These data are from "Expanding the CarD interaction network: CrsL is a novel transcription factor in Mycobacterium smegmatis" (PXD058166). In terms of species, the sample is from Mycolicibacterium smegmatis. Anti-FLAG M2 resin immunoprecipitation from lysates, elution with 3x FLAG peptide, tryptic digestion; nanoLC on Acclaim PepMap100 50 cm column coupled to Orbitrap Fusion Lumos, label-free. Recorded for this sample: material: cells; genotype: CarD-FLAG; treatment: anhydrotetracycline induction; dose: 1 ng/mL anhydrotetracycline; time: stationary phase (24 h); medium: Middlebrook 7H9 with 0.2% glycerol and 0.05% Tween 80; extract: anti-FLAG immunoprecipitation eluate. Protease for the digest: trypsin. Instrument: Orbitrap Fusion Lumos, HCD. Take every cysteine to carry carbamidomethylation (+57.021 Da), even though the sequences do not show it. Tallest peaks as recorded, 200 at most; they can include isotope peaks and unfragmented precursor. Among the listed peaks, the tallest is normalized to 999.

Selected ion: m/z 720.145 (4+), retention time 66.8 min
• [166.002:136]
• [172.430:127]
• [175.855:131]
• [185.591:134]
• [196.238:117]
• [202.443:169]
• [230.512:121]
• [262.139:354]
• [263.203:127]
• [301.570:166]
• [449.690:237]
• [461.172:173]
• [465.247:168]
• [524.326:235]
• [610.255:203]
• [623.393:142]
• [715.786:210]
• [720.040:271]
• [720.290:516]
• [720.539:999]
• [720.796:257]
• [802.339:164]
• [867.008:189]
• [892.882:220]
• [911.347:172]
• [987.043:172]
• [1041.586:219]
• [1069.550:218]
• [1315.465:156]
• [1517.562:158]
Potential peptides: {"HVEVPYAATIIDRIEVFDSVVVIHR": 0.60, "another sequence or form": 0.40}
Interpreted peaks: 524.326 is y4, 1041.586 is y18++, 1069.550 is b19-H2O++, 465.247 is b4, 623.393 is y5